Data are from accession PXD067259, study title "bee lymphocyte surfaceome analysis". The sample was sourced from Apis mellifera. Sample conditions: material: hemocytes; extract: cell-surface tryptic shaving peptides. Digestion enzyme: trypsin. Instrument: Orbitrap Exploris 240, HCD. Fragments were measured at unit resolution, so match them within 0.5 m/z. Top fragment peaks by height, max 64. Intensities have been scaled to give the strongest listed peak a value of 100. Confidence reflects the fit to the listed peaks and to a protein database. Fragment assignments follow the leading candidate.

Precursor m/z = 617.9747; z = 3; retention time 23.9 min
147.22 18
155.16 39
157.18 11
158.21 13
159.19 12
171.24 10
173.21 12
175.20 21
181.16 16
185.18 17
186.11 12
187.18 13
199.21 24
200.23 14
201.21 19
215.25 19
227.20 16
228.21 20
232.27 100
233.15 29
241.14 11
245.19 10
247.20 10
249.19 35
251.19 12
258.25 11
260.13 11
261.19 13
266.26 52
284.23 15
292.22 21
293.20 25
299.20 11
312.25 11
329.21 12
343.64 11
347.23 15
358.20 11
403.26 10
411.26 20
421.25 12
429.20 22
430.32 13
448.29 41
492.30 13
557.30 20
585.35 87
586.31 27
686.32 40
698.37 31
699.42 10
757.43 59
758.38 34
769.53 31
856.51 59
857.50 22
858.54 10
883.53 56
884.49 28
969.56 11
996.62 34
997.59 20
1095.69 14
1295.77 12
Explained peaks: 157.18 is y1-18 | 158.21 is y1-17 | 175.20 is y1 | 215.25 is b3^2 or y2-17 | 232.27 is y2 | 249.19 is b2-17 | 266.26 is b2 | 293.20 is y5^2 | 329.21 is y3-18 | 343.64 is b5^2 | 347.23 is y3 | 411.26 is b3-18 | 429.20 is b3 | 448.29 is y4 | 557.30 is b4 | 585.35 is y5 | 586.31 is y5+i | 686.32 is b5 | 698.37 is y6 | 699.42 is y6+i | 757.43 is b6 | 758.38 is b6+i | 769.53 is y7 | 856.51 is b7 | 857.50 is b7+i | 883.53 is y8 | 884.49 is y8+i | 969.56 is b8 | 996.62 is y9 | 997.59 is y9+i | 1095.69 is y10 | 1295.77 is y12
Putative peptide: HQYQEAVINALHTDGR
Confidence in the match: very strong
Close rivals: -
Formula: C79H122N26O26; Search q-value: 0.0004; Protein: Enoyl-[acyl-carrier-protein] reductase, mitochondrial (LOC411662, A0A7M7R813); Neutral mass: 1850.902 Da; Termini: one end was not made by the enzyme